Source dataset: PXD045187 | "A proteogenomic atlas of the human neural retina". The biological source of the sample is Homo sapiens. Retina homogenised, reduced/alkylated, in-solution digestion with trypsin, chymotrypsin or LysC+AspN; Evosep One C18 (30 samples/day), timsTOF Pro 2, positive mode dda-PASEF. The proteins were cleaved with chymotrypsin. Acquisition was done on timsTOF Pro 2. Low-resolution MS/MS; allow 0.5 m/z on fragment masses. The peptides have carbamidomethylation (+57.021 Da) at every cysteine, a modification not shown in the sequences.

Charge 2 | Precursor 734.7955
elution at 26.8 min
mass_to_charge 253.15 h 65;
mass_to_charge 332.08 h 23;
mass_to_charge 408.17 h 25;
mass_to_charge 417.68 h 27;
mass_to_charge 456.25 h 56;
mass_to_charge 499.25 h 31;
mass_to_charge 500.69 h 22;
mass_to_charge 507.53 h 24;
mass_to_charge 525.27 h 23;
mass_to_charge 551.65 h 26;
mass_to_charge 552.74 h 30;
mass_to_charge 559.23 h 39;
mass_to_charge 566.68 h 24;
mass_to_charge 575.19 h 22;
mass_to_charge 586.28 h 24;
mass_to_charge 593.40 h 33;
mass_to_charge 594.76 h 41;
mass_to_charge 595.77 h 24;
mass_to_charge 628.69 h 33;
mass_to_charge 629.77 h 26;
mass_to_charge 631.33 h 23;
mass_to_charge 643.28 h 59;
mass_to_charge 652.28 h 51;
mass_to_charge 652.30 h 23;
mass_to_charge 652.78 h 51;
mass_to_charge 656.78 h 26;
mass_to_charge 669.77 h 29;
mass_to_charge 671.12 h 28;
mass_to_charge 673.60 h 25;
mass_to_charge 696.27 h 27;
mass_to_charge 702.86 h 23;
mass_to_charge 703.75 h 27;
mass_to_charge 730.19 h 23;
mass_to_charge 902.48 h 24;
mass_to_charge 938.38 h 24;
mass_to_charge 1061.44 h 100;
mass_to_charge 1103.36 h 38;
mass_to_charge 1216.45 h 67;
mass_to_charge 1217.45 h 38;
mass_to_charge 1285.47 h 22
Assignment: DYEGQEHDELSF
Estimated probability: 99%
Modified residues: none | Molecular formula: C63H85N15O26 | Theoretical neutral mass: 1467.5790 Da | Precursor error: -1.7 ppm | Explained intensity: 34% | Measured neutral mass: 1467.576 Da | Residues the ladder does not order: D1-E3, G4-Q5, E6-E9
Peaks accounted for:
m/z 253.15: y2
m/z 408.17: b3
m/z 575.19: b5-18
m/z 593.40: b5
m/z 652.28: b11^2
m/z 1061.44: y9
m/z 1103.36: b9
m/z 1216.45: b10
m/z 1217.45: b10 iso1
m/z 1285.47: b11-18